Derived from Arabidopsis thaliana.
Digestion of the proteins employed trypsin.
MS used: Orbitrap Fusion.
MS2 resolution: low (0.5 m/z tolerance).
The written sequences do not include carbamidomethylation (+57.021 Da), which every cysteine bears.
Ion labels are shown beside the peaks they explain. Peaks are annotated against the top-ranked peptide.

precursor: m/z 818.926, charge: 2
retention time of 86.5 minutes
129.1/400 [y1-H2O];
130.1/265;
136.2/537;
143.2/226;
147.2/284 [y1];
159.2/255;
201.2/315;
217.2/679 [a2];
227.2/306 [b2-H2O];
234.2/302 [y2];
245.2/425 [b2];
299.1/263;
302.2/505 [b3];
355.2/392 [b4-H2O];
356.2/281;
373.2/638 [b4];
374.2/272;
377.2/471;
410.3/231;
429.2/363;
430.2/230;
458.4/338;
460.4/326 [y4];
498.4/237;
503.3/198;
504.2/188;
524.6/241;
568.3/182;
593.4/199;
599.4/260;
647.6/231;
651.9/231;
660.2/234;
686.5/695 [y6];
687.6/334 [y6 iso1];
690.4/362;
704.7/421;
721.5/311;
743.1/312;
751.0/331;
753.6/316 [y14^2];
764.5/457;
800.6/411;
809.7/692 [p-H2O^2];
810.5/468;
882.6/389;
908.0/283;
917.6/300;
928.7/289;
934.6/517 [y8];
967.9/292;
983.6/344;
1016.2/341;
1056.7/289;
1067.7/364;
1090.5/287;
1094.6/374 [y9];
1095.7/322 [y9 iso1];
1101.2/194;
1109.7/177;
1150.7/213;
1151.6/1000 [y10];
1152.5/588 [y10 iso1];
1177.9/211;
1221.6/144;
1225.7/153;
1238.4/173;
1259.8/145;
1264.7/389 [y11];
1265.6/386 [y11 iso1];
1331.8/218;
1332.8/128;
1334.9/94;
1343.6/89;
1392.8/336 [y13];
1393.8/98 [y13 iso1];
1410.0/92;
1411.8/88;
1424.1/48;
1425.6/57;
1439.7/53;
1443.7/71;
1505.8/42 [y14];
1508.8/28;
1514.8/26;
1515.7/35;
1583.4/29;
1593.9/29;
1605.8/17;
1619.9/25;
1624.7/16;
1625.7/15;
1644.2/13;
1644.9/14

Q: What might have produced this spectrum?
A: MLGALGCTFPEILSK
Confidence in the match: 0.99
Alternative assignments: none found

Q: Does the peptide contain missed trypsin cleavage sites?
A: None present.